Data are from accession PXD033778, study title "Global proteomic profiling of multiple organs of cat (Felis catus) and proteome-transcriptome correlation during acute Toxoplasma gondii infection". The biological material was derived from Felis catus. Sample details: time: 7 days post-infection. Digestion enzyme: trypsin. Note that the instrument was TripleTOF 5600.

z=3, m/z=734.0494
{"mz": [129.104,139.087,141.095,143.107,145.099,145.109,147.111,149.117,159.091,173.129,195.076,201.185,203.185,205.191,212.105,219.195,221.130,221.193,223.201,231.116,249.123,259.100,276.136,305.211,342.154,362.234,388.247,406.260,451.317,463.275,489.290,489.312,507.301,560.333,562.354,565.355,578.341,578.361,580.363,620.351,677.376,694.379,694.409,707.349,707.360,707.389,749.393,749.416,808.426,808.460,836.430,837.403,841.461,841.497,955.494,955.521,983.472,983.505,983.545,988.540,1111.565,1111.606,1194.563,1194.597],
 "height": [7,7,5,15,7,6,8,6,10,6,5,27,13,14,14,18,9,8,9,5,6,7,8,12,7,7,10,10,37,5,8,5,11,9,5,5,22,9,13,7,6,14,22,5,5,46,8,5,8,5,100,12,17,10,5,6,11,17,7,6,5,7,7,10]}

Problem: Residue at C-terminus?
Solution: K (lysine).

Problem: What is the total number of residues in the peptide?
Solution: A total of 13 residues.

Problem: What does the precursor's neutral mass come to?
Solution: With 1.00728 as the proton mass, (m/z − 1.00728) × 3 = 2199.126 Da.

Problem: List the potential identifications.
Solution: [iTRAQ8plex]-TTAEEFQTFFNEK[iTRAQ8plex]
Match confidence: 99%

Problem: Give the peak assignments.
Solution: internal TF-CO 221.130, internal TF 249.123, internal FQ 276.136, tag ion 305.211, b1+ 406.260, y1+ 451.317, b2-H2O+ 489.290, b2+ 507.301, b3-H2O+ 560.333, y2-H2O+ 562.354, b3+ 578.341, y2+ 580.363, y3-NH3+ 677.376, y3+ 694.409, b4+ 707.389, b5+ 836.430, y4+ 841.461, b6+ 983.505, y5+ 988.540, b7+ 1111.565, b8-H2O+ 1194.597